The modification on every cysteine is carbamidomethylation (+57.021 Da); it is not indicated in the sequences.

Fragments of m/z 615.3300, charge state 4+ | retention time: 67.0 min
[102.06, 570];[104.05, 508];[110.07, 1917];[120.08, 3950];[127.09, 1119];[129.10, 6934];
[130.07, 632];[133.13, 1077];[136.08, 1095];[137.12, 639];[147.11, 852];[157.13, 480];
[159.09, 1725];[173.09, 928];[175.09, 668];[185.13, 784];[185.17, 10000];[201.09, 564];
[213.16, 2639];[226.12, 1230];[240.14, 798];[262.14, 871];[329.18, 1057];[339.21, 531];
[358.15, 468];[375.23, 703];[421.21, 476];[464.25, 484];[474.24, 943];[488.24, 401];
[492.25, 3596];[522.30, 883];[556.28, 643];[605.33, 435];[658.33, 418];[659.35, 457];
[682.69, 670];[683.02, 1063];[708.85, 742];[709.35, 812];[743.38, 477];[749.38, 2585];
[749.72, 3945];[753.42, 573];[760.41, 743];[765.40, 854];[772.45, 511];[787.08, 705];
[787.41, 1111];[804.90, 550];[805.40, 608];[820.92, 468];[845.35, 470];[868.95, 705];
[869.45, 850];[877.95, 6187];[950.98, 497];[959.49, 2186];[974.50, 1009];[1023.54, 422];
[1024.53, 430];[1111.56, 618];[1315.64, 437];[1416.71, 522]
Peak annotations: y1 +K 147.11; y2 +D 262.14; y3 +L 375.23; y4 +F 522.30; y5 +H 659.35; y6 +L 772.45; y8 +SD 974.50; y9 +H 1111.56; y9^2+ 556.28; y11 +GF 1315.64; y11^2+ 658.33; y12 +T 1416.71; y12^2+ 708.85; y13^2+ +L 765.40; y15^2+ +PQ 877.95; y16^2+ +Y 959.49; y17^2+ +K 1023.54; y17^3+ 682.69; y19^3+ +AE 749.38; y20^3+ +I 787.08; b2 +VI 213.16; y1-H2O 129.10; y7-H2O 869.45; y14-NH3^2+ 820.92; y15-H2O^2+ 868.95; y16-NH3^2+ 950.98; a2 185.17; internal IA-CO 157.13; internal AE-CO 173.09; internal IA 185.13; internal AE 201.09; internal PQ 226.12; internal AEK 329.18; internal PQL 339.21; internal EKY 421.21; internal AEKY 492.25; imm E 102.06; imm H 110.07; imm F 120.08; imm Y 136.08; y17^3+ 13C 683.02; y12^2+ 13C 709.35; y19^3+ 13C 749.72; y20^3+ 13C 787.41
Likeliest peptide: VIAEKYPQLTGFHSDLHFLDK, almost certain
PTMs: none; Formula: C115H172N28O32; Calculated monoisotopic mass: 2457.2692 Da; Bonds covered: 16 of 20; Source protein: Formin-like protein 1 (FMNL1, O95466); Taxon: Homo sapiens; Measured neutral mass: 2457.291 Da

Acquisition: Sample from Homo sapiens. Digest: trypsin. Frag. method: HCD.